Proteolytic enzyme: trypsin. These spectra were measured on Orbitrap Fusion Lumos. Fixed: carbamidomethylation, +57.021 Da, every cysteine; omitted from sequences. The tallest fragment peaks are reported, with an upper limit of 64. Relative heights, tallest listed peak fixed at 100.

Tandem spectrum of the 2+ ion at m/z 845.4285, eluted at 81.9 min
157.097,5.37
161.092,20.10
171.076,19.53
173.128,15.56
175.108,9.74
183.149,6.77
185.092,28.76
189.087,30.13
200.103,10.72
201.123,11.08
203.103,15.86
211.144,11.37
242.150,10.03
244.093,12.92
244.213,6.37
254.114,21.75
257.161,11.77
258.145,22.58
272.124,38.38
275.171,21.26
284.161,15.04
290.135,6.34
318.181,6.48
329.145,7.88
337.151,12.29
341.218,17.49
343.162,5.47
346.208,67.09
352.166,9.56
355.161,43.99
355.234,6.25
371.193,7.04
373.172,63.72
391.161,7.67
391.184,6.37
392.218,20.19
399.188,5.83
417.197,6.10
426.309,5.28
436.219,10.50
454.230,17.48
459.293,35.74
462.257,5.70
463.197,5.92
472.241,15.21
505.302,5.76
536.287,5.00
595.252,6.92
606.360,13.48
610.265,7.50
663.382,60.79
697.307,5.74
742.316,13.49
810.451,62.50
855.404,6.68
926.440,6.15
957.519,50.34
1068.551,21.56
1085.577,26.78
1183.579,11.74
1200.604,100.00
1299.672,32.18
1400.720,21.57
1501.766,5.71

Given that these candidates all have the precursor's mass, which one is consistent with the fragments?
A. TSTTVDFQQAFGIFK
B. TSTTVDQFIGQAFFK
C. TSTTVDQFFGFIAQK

Which one? C, TSTTVDQFFGFIAQK. Count the b and y ions that match: 9 for A, 10 for B and 15 for C.

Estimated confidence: 99%
Peak assignments: 1200.604 -> y10+, 346.208 -> y3+, 373.172 -> b4-H2O+, 810.451 -> y7+, 663.382 -> y6+, 957.519 -> y8+, 272.124 -> b3-H2O+, 459.293 -> y4+, 1299.672 -> y11+, 189.087 -> b2+, 185.092 -> int(TT-H2O), 1085.577 -> y9+, 258.145 -> y2-NH3+, 1400.720 -> y12+, 1068.551 -> y9-NH3+, 275.171 -> y2+, 161.092 -> a2+, 171.076 -> b2-H2O+, 203.103 -> int(TT), 173.128 -> int(TV-CO), 472.241 -> b5-H2O+, 606.360 -> y5+, 244.093 -> int(DQ), 257.161 -> y2-H2O+, 1183.579 -> y10-NH3+, 201.123 -> int(TV), 200.103 -> int(AQ), 175.108 -> int(TT-CO), 352.166 -> int(FFG), 391.161 -> int(DQF), 318.181 -> int(GFI), 391.184 -> b4+, 290.135 -> b3+, 417.197 -> int(TTVD), 1501.766 -> y13+, 343.162 -> int(VDQ)